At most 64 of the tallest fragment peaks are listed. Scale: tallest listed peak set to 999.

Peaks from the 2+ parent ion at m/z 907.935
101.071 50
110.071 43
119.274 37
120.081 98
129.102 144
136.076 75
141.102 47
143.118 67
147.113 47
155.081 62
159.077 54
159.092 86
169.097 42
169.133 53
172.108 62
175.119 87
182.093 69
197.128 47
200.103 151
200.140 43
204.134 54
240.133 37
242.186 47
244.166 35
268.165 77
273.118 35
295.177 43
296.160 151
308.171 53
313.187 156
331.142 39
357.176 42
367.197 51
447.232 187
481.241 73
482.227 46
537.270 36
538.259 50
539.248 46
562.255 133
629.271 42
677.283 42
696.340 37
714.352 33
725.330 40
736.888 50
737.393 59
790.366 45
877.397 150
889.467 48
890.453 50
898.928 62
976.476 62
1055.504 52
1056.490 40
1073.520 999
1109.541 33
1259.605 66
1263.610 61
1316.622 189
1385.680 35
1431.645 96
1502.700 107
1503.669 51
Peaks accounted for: 175.119 y1+, 447.232 y4+, 562.255 y5+, 677.283 y6+, 790.366 y7+, 877.397 y8+, 976.476 y9+, 1073.520 y10+, 537.270 y10++, 1259.605 y11+, 1316.622 y12+, 1431.645 y13+, 1502.700 y14+, 200.103 b2+, 313.187 b3+, 1055.504 y10-H2O+, 1056.490 y10-NH3+, 182.093 b2-H2O+, 295.177 b3-H2O+, 296.160 b3-NH3+, 367.197 b4-NH3+, 481.241 b5-H2O+, 482.227 b5-NH3+, 538.259 b6-H2O+, 539.248 b6-NH3+, 725.330 b7-NH3+, 101.071 a1+, 172.108 a2+, 898.928 precursor-H2O++, 169.133 internal PV-CO, 197.128 internal PV, 273.118 internal SNA, 357.176 internal IADG, 159.092 immonium W
Matches: {"QAIADGWPVSLDDSNAR": "99%"}
Calculated mass: 1813.8595 Da | Cleavages seen: 13 of 16 | Taxon: Equus caballus | Measured neutral mass: 1813.855 Da | Residues the ladder does not order: Q1-A2, S14-A16

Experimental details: The material is from Equus caballus. Sample details: material: embryo (conceptus). Proteolysis: trypsin. Instrument and fragmentation method: Q Exactive HF, HCD.